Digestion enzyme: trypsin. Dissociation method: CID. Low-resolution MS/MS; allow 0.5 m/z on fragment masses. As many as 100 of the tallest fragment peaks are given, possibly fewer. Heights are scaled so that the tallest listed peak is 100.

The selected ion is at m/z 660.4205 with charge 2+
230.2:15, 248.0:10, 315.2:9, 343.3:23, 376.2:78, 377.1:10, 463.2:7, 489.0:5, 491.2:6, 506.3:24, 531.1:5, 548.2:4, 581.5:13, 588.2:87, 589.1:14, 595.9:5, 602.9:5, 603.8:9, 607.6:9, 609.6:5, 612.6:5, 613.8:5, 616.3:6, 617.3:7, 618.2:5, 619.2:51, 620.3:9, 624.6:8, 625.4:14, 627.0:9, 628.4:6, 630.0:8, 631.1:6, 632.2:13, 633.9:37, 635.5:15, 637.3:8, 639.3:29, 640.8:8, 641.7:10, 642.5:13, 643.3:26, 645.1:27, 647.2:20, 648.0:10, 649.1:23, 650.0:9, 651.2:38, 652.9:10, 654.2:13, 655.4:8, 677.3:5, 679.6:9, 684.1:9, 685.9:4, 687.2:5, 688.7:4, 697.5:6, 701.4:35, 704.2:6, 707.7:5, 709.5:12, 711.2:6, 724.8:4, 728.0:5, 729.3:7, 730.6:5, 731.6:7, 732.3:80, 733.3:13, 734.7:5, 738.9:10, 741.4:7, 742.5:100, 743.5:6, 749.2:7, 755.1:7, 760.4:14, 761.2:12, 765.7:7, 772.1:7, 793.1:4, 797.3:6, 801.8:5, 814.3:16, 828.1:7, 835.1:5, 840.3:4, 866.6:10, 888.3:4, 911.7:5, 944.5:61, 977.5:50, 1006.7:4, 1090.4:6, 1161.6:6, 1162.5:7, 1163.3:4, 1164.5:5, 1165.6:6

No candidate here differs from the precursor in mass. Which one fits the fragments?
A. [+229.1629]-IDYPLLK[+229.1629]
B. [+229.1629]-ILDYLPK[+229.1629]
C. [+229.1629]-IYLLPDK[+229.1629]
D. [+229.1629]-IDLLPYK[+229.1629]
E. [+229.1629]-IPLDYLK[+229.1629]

Candidate C. Looking at matched b and y ions, we get 5 for A, 7 for B, 12 for C, 7 for D and 5 for E.

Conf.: near certain
Ions assigned:
* 376.2 = y1
* 491.2 = y2
* 588.2 = y3
* 701.4 = y4
* 814.3 = y5
* 977.5 = y6
* 343.3 = b1
* 506.3 = b2
* 619.2 = b3
* 732.3 = b4
* 944.5 = b6
* 797.3 = y5-NH3
* 315.2 = a1
* 651.2 = p-H2O++
* 377.1 = y1 M+1
* 589.1 = y3 M+1
* 620.3 = b3 M+1
* 733.3 = b4 M+1